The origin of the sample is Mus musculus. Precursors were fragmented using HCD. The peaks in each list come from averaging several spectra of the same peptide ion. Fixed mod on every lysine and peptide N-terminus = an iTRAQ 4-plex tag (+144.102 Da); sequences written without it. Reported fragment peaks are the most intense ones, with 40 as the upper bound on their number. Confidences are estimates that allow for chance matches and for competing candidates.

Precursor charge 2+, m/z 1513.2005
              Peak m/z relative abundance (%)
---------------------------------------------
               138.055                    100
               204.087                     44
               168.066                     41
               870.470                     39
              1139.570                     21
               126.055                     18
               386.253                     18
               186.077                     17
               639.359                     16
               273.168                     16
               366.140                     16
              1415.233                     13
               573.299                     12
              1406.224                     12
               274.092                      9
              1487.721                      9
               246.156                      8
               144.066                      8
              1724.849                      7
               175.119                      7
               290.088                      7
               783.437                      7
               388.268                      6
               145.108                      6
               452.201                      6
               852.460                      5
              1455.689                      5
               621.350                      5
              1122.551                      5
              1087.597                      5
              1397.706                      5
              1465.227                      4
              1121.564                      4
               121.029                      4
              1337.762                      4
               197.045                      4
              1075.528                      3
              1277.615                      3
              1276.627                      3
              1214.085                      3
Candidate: QIPSS(+79.97)PLQQPAS(+79.97)PNHPGDSPLPTEAR [80%] or QIPS(+79.97)SPLQQPAS(+79.97)PNHPGDSPLPTEAR [20%]
From protein: Supervillin (Svil, Q8K4L3)
Residues: 230-255
Protein's organism: Mus musculus
Ion assignments (first sequence): 870.470: y8, 1139.570: y11, 386.253: b2, 639.359: b5-H3PO4, 273.168: b1, 573.299: y5, 1487.721: y14, 246.156: y2, 1724.849: y17-H3PO4, 175.119: y1, 783.437: y7, 145.108: cleaved tag, 852.460: y8-H2O, 1122.551: y11-NH3, 1121.564: y11-H2O, 1075.528: b8, 1277.615: y12 isotope, 1276.627: y12